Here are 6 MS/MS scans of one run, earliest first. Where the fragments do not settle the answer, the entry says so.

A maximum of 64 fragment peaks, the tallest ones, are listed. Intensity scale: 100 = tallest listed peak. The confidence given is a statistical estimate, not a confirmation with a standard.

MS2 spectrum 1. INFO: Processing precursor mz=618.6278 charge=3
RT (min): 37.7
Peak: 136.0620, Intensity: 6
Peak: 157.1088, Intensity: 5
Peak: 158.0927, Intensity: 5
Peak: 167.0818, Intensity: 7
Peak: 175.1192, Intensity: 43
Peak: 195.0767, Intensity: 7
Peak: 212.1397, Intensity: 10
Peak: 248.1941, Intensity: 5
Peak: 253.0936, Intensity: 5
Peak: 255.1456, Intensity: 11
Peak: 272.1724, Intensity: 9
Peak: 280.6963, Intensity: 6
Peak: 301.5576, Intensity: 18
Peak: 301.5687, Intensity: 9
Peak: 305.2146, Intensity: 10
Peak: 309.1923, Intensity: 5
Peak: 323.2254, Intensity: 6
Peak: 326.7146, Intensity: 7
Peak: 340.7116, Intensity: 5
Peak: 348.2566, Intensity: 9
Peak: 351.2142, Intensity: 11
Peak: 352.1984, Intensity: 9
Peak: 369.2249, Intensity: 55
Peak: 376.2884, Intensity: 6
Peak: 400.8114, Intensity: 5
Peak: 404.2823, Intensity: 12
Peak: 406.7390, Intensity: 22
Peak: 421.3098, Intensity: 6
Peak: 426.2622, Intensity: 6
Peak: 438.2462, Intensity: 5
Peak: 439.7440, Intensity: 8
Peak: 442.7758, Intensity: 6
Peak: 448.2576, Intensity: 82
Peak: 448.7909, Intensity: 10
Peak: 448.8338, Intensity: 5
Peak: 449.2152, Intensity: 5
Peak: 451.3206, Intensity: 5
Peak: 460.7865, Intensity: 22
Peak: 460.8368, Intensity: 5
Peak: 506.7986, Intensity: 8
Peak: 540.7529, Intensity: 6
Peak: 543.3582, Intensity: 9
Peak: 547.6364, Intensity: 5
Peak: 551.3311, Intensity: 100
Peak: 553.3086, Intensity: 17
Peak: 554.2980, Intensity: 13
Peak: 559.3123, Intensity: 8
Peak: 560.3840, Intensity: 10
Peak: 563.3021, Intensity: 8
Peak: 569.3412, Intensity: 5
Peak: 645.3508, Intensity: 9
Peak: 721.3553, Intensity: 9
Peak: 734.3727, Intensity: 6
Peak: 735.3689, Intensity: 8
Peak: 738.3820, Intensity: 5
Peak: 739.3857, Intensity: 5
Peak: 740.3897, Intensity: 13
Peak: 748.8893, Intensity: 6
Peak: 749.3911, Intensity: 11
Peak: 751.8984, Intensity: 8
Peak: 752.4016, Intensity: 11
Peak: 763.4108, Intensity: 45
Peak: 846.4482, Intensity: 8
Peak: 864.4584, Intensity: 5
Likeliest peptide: [TMTpro]-VRHDT[Phospho]PDLS[Phospho]PPR
Match confidence: high
Bond coverage: 6 of 11; Protein's organism: Mus musculus; Residues the ladder does not order: H3-D4, T5-S9
Marked peaks:
175.1192: y(1)
272.1724: y(2)
369.2249: y(3)
404.2823: b(1)
560.3840: b(2)
280.6963: b(2)(2+)
406.7390: b(4)(2+)
157.1088: y(1)-18
158.0927: y(1)-17
255.1456: y(2)-17
351.2142: y(3)-18
352.1984: y(3)-17
438.2462: y(4)-98
551.3311: y(5)-98
763.4108: y(7)-98
543.3582: b(2)-17
340.7116: b(3)-17(2+)
448.2576: b(5)-98(2+)
554.2980: b(7)-98(2+)
376.2884: a(1)
253.0936: internal HD
305.2146: intact tag

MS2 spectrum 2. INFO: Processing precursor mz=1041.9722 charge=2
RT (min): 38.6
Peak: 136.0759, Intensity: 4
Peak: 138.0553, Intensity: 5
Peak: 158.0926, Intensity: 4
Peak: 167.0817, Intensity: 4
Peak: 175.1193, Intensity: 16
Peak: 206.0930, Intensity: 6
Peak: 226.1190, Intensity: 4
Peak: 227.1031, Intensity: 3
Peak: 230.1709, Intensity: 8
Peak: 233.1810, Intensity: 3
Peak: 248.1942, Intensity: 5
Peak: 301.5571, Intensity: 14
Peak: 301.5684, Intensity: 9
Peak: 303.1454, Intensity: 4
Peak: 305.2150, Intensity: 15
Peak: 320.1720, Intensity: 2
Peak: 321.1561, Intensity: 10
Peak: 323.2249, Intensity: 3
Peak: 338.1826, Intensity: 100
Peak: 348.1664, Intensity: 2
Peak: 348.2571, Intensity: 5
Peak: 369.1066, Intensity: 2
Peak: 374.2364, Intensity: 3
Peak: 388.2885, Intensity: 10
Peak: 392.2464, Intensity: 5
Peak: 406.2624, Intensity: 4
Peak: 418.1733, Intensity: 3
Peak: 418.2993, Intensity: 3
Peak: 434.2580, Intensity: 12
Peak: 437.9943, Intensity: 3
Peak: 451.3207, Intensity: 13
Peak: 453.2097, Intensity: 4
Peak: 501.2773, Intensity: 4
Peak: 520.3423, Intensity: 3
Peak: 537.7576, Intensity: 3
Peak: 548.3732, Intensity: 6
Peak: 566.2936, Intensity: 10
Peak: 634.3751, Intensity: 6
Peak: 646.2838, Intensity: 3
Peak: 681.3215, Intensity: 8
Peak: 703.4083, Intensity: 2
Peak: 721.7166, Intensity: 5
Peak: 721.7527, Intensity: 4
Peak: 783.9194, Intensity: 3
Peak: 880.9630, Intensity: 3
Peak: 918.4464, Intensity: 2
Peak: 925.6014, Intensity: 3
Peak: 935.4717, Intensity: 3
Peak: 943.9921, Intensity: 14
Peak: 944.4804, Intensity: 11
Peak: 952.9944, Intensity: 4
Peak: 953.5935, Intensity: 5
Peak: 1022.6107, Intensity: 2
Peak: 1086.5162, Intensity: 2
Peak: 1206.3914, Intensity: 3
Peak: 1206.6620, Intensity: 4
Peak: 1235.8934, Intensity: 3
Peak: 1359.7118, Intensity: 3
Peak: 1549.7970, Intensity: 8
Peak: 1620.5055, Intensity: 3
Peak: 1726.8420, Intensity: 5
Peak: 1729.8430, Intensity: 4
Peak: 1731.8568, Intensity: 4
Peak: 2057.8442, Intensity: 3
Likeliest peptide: [TMTpro]-ESK[TMTpro]S[Phospho]S[Phospho]DDIDYR
Match confidence: fairly high
Bond coverage: 7 of 10; Protein's organism: Mus musculus; Residues the ladder does not order: S2-K3, S4-D6
Marked peaks:
175.1193: y(1)
338.1826: y(2)
453.2097: y(3)
566.2936: y(4)
681.3215: y(5)
434.2580: b(1)
953.5935: b(3)
158.0926: y(1)-17
320.1720: y(2)-18
321.1561: y(2)-17
1022.6107: b(4)-98
406.2624: a(1)
925.6014: a(3)
520.3423: internal SK[TMTpro]
136.0759: Y immonium
305.2150: intact tag

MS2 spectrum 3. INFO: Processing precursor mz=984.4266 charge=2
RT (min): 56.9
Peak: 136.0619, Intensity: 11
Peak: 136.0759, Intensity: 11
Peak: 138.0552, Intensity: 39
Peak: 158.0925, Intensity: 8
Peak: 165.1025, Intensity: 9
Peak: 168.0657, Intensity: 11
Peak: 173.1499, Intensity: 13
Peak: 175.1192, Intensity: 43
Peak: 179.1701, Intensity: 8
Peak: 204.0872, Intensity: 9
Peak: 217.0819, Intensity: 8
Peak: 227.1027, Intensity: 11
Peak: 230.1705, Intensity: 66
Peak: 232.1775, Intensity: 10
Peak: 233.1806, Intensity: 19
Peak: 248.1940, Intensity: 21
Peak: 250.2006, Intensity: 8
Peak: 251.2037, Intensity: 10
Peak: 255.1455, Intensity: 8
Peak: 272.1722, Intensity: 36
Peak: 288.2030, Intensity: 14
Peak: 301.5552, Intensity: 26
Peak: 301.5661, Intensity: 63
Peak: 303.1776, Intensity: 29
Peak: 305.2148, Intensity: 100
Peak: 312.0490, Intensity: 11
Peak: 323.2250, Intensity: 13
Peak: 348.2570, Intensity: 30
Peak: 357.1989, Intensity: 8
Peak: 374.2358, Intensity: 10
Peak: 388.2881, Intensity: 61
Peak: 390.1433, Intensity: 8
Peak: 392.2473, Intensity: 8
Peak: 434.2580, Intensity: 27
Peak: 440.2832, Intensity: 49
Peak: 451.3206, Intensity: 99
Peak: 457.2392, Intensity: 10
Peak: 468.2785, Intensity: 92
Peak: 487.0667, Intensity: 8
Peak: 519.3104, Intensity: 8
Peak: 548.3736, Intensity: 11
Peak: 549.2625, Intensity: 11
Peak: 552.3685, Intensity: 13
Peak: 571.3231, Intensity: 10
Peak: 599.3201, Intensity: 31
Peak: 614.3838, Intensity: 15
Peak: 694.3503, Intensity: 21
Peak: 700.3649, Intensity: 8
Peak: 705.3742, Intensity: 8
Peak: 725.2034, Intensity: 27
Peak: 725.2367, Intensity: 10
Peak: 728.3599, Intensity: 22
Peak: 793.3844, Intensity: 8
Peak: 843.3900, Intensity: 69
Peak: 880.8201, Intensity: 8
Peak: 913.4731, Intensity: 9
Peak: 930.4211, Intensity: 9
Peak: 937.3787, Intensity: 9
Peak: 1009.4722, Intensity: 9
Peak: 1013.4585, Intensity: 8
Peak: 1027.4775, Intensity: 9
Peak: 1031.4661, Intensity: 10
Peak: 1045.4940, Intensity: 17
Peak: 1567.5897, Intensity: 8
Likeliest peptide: [TMTpro]-YMEDSTY[Phospho]Y[Phospho]K[TMTpro]
Match confidence: low
Not ruled out: [TMTpro]-YMEDST[Phospho]Y[Phospho]YK[TMTpro] (very low); [TMTpro]-YMEDST[Phospho]YY[Phospho]K[TMTpro] (very low)
Protein's organism: Mus musculus
Marked peaks for the first candidate:
451.3206: y(1)
694.3503: y(2)
937.3787: y(3)
468.2785: b(1)
599.3201: b(2)
728.3599: b(3)
843.3900: b(4)
930.4211: b(5)
1031.4661: b(6)
1013.4585: b(6)-18
440.2832: a(1)
571.3231: a(2)
700.3649: a(3)
136.0759: Y immonium
305.2148: intact tag

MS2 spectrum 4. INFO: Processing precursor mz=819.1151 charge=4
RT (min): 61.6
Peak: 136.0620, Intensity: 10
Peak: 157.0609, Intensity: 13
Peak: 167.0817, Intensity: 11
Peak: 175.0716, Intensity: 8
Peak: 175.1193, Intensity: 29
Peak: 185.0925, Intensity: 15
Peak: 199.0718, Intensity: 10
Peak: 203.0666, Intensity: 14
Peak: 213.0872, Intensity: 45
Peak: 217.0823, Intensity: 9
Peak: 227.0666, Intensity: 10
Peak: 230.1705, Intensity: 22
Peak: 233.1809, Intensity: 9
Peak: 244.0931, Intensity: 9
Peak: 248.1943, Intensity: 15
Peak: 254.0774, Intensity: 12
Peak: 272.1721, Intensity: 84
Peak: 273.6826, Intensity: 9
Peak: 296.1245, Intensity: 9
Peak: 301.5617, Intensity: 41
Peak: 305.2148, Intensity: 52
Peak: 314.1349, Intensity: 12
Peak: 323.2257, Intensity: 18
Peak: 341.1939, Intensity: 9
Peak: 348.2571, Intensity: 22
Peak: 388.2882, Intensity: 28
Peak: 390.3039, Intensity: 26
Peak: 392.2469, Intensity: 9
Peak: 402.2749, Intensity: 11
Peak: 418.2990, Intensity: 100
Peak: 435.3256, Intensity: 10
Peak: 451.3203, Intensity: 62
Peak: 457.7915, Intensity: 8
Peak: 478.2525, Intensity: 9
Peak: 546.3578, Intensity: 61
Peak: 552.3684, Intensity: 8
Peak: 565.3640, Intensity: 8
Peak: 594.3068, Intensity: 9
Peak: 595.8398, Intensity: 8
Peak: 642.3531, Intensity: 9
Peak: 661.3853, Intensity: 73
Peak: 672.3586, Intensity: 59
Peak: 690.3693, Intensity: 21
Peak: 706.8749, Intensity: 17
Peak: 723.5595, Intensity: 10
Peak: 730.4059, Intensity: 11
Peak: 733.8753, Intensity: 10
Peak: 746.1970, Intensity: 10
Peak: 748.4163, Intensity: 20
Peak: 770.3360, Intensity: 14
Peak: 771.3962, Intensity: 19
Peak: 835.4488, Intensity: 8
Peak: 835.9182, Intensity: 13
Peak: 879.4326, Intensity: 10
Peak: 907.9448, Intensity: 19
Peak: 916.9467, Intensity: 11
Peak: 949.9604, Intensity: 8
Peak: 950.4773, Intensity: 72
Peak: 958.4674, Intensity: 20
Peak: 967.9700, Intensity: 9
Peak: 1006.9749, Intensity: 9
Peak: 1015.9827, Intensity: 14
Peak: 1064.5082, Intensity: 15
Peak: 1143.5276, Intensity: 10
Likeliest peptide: [TMTpro]-LQDSSDPDTGSEEEVSSRLS[Phospho]PPHS[Phospho]PR
Match confidence: low
Not ruled out: [TMTpro]-LQDSSDPDT[Phospho]GSEEEVSSRLSPPHS[Phospho]PR (very low); [TMTpro]-LQDSSDPDTGSEEEVSS[Phospho]RLSPPHS[Phospho]PR (very low); [TMTpro]-LQDSSDPDTGSEEEVS[Phospho]SRLSPPHS[Phospho]PR (very low)
Protein's organism: Mus musculus
Marked peaks for the first candidate:
175.1193: y(1)
272.1721: y(2)
770.3360: y(6)
418.2990: b(1)
546.3578: b(2)
661.3853: b(3)
748.4163: b(4)
835.4488: b(5)
950.4773: b(6)
341.1939: y(3)-98
478.2525: y(4)-98
672.3586: y(6)-98
730.4059: b(4)-18
390.3039: a(1)
157.0609: internal SS-18
175.0716: internal SS
185.0925: internal DP-28
199.0718: internal DT-18
203.0666: internal DS
213.0872: internal DP
217.0823: internal DT
244.0931: internal QD
296.1245: internal PDT-18
314.1349: internal PDT
305.2148: intact tag

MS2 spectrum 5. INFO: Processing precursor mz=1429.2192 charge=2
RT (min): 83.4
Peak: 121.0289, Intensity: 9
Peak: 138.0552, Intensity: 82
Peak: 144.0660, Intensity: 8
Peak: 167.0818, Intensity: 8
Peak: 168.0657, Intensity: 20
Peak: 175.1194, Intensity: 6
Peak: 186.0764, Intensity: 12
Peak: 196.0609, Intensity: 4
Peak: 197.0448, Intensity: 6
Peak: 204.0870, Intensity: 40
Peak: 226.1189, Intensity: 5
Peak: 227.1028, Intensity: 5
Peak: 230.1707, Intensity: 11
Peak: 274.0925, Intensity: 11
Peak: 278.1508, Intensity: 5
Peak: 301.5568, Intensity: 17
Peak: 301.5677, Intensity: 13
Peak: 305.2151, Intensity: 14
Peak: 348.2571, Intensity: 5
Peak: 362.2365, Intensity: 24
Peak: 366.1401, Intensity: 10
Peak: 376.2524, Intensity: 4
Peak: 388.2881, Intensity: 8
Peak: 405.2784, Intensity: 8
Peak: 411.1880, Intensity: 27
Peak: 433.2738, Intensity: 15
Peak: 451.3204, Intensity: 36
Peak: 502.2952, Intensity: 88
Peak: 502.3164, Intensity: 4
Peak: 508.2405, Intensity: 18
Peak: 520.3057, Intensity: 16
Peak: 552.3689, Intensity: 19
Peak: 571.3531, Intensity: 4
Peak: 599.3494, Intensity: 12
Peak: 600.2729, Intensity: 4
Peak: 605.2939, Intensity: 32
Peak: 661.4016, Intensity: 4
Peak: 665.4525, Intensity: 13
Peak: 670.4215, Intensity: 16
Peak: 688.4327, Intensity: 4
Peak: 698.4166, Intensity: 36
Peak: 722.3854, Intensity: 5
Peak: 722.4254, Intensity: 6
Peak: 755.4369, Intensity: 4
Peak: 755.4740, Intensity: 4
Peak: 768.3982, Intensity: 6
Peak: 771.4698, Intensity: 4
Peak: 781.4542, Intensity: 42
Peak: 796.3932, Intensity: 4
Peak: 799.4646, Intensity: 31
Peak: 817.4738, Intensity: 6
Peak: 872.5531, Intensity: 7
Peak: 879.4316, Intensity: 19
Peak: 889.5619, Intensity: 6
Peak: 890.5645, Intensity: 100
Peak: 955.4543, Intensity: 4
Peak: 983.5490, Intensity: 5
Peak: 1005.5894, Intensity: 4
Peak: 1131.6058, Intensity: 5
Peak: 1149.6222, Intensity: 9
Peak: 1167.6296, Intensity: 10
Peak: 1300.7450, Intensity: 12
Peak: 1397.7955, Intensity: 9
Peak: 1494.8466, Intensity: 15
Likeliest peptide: [TMTpro]-GAS[Phospho]PVTPSTT[Phospho]PPPPTDPQLTK[TMTpro]
Match confidence: fairly high
Not ruled out: [TMTpro]-GAS[Phospho]PVTPST[Phospho]TPPPPTDPQLTK[TMTpro] (very low)
Bond coverage: 12 of 20; Protein's organism: Mus musculus; Residues the ladder does not order: P4-V5, T6-T10, P13-T15, P17-Q18
Marked peaks for the first candidate:
451.3204: y(1)
552.3689: y(2)
665.4525: y(3)
890.5645: y(5)
1005.5894: y(6)
1300.7450: y(9)
1397.7955: y(10)
1494.8466: y(11)
362.2365: b(1)
433.2738: b(2)
600.2729: b(3)
796.3932: b(5)
872.5531: y(5)-18
502.2952: b(3)-98
599.3494: b(4)-98
698.4166: b(5)-98
799.4646: b(6)-98
879.4316: b(6)-18
983.5490: b(8)-98
405.2784: a(2)
768.3982: a(5)
226.1189: internal PQ
411.1880: internal PPTD
508.2405: internal PPPTD
605.2939: internal PPPPTD
305.2151: intact tag

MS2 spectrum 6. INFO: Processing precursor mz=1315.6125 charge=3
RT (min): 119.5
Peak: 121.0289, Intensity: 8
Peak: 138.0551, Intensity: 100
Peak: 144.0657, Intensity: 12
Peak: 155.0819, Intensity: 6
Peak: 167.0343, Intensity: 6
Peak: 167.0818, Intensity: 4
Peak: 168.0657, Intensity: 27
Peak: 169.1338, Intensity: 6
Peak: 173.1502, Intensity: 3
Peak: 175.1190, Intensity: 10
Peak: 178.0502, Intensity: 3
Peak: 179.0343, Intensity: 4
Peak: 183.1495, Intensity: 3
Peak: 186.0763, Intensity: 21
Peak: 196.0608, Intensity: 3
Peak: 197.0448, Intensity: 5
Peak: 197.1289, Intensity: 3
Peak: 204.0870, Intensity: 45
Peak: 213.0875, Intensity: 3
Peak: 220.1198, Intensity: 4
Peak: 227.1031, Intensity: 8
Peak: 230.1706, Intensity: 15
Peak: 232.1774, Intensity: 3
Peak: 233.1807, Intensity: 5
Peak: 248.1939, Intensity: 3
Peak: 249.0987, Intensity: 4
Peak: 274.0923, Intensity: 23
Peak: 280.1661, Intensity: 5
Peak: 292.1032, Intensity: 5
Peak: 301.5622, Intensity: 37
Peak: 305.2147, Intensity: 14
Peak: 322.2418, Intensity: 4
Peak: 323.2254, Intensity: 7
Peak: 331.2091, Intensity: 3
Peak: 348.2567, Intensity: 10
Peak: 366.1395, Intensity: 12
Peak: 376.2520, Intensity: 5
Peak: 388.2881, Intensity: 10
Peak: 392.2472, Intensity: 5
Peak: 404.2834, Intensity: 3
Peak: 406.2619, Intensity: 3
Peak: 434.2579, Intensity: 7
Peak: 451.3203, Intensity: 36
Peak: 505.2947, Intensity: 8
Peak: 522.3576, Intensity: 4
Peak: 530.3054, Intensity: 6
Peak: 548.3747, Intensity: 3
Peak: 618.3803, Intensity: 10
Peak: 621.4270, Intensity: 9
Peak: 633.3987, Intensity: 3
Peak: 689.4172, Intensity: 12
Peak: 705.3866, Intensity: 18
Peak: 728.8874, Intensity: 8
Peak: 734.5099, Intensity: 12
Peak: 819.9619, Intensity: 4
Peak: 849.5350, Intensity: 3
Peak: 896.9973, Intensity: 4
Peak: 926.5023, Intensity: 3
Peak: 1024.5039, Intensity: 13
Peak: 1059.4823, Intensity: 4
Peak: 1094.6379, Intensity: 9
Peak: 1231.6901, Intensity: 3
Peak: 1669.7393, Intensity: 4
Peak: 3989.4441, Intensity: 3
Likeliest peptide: [TMTpro]-REDGFDFS[Phospho]NEADSSIPGS[Phospho]PIQHGSTDLGIK[TMTpro]
Match confidence: low
Not ruled out: [TMTpro]-REDGFDFSNEADS[Phospho]SIPGS[Phospho]PIQHGSTDLGIK[TMTpro] (very low); [TMTpro]-REDGFDFSNEADSS[Phospho]IPGS[Phospho]PIQHGSTDLGIK[TMTpro] (very low)
Protein's organism: Mus musculus
Marked peaks for the first candidate:
451.3203: y(1)
621.4270: y(3)
734.5099: y(4)
849.5350: y(5)
1094.6379: y(8)
1231.6901: y(9)
705.3866: b(3)
1024.5039: b(6)
819.9619: y(13)-98(2+)
896.9973: y(15)-98(2+)
1669.7393: b(12)-98
305.2147: intact tag

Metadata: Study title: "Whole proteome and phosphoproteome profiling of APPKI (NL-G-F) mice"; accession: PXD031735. The sample was obtained from Mus musculus. Brains lysed, digested, labeled with 16 TMT tags and pooled; basic pH RP fractionation, 95% phosphopeptide enrichment and 5% whole proteome; nano-LC 2.5 h (proteome) or 4 h (phospho) gradient on Q Exactive HF. Sample conditions: material: brain. The digest was prepared with trypsin. The instrument was Q Exactive HF, and the fragmentation method was HCD.